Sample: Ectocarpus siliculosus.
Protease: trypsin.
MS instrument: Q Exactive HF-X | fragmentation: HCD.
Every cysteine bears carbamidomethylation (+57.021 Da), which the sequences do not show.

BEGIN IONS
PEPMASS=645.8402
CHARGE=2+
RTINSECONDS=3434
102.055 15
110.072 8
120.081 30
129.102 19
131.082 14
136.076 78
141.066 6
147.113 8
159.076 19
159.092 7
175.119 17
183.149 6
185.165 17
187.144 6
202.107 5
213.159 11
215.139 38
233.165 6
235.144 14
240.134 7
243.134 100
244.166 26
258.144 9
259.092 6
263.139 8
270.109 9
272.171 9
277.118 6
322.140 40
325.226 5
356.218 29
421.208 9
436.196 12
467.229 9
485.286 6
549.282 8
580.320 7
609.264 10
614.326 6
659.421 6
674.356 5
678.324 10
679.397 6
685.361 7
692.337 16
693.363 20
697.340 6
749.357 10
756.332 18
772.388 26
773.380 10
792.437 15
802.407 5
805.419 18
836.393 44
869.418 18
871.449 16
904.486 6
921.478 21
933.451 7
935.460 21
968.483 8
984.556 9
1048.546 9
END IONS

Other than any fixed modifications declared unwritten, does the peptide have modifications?
Yes. Modification list: oxidation on M11.

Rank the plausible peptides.
LEIVSAELGGM[Oxidation]R
Certainty: 99%

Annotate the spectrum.
- imm(E), 102.06
- y1, 175.12
- a2, 215.14
- internal VSA-18, 240.13
- b2, 243.13
- internal VSA, 258.14
- b3, 356.22
- y4, 436.20
- y5-64, 485.29
- y5, 549.28
- y6-64, 614.33
- y6, 678.32
- y7-64, 685.36
- y7, 749.36
- y8, 836.39
- y9, 935.46
- y10, 1048.55

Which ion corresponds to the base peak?
m/z 243.134 represents b2, namely the first 2 residues (LE), charge 1+.